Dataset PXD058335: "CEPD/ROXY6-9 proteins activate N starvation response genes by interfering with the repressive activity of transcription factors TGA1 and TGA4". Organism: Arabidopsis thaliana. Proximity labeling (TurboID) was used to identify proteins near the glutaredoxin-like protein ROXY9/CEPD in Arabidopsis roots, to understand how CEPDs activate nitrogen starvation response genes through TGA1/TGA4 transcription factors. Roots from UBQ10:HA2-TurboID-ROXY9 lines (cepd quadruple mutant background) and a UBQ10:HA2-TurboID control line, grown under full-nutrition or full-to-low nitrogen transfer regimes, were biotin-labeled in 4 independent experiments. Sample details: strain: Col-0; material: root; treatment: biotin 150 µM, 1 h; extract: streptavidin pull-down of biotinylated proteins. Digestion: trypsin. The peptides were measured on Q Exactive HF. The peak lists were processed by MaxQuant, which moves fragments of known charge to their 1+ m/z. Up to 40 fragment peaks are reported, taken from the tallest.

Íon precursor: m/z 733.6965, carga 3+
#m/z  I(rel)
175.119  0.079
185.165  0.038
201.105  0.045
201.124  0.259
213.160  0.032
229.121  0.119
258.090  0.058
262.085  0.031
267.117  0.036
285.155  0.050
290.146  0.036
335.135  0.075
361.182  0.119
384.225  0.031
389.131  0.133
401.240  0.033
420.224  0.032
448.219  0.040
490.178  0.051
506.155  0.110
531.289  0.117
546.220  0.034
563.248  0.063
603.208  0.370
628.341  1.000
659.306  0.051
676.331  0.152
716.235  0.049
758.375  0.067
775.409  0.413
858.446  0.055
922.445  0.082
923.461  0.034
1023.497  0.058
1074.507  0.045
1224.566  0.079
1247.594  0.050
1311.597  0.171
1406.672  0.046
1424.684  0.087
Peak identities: 175.119 = y1; 290.146 = y2; 361.182 = y3; 531.289 = y5; 628.341 = y6; 922.445 = y8; 1023.497 = y9; 1224.566 = y12; 1311.597 = y13; 229.121 = b2; 563.248 = b5; 676.331 = b6; 775.409 = b7; 1424.684 = b14; 858.446 = y8-CH4SO; 546.220 = b5-NH3; 659.306 = b6-NH3; 758.375 = b7-NH3; 1406.672 = b14-H2O; 201.124 = a2; 185.165 = internal IV-CO; 213.160 = internal IV; 285.155 = internal GNI; 335.135 = internal YGN; 384.225 = internal GNIV; 448.219 = internal LYGN
Top hit: DLYGNIVLSGGSTM[+15.9949]FPGIADR
How sure: 0.99
Modified residues: oxidation on M14; Molecular formula: C96H151N25O32S; Theoretical neutral mass: 2198.0678 Da; Precursor error: -0.0 ppm; Intensity explained: 76%; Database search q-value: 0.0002; Protein: Actin-7 (ACT7, P53492); Location: 294-314; Neutral mass: 2198.068 Da